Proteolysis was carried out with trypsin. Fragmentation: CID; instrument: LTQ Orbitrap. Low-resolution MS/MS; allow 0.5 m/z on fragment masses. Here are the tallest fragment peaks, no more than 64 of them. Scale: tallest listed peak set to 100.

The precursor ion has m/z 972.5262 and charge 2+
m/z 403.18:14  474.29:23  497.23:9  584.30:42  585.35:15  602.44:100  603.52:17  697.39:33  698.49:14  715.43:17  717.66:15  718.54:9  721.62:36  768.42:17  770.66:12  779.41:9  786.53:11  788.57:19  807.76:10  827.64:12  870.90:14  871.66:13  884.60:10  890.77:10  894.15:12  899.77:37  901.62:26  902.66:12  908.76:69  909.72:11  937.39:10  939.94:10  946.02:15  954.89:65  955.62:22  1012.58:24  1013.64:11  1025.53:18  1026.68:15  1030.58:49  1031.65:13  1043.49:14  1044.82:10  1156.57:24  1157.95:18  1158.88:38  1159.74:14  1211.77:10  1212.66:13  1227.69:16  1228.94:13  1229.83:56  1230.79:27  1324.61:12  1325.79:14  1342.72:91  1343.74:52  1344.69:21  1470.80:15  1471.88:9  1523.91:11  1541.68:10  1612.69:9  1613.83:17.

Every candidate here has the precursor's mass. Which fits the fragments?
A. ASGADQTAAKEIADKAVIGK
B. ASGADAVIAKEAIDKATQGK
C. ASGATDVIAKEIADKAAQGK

C fits best. Matched b and y ion counts: 6 for A, 7 for B and 23 for C.

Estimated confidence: 99%
Peak annotations: y4 = 403.18 | y5 = 474.29 | b7-H2O or y6-H2O = 584.30 | y6 or b7 = 602.44 | b8-H2O = 697.39 | b8-H2O isotope = 698.49 | b8 = 715.43 | y7 = 717.66 | y7 isotope = 718.54 | y14^2+ = 721.62 | b9-H2O = 768.42 | b9 = 786.53 | y8 = 788.57 | y9-NH3 or y18-H2O^2+ = 884.60 | b19^2+ = 899.77 | y9 = 901.62 | y9 isotope = 902.66 | y19^2+ = 937.39 | y10-H2O = 1012.58 | y10-H2O isotope = 1013.64 | b11-H2O = 1025.53 | b11-H2O isotope = 1026.68 | y10 = 1030.58 | y10 isotope = 1031.65 | b11 = 1043.49 | b12 = 1156.57 | y11 = 1158.88 | y11 isotope = 1159.74 | y12-H2O = 1211.77 | y12-NH3 = 1212.66 | b13 = 1227.69 | y12 = 1229.83 | y12 isotope = 1230.79 | b14-NH3 or y13-NH3 = 1325.79 | y13 or b14 = 1342.72 | b15 = 1470.80 | b15 isotope = 1471.88 | b16-H2O = 1523.91